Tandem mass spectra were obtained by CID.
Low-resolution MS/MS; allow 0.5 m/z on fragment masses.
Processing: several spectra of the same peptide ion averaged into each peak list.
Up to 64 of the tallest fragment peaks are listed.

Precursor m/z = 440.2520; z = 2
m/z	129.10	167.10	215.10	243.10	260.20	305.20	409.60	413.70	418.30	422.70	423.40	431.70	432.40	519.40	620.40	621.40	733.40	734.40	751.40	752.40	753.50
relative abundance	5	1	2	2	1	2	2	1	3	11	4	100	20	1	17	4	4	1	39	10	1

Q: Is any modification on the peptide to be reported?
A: No, none to report.

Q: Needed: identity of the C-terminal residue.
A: Lysine (K).

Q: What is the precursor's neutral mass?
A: The calculation (m/z − 1.00728) × 2 returns 878.489 Da.

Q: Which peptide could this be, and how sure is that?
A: KMTTIGTK
Match confidence: 99%

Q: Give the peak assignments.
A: y_3 (305.20); y_4 (418.30); y_6 (620.40); y_7 (751.40); b_2 (260.20); y_1-H2O (129.10); b_2-NH3 (243.10); parent-H2O^2 (431.70); y_6 iso1 (621.40); y_7 iso1 (752.40)

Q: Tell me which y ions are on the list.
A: y3, y4, y6 and y7.

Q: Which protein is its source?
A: Albumin (ALB, P19121), residues 457 to 464.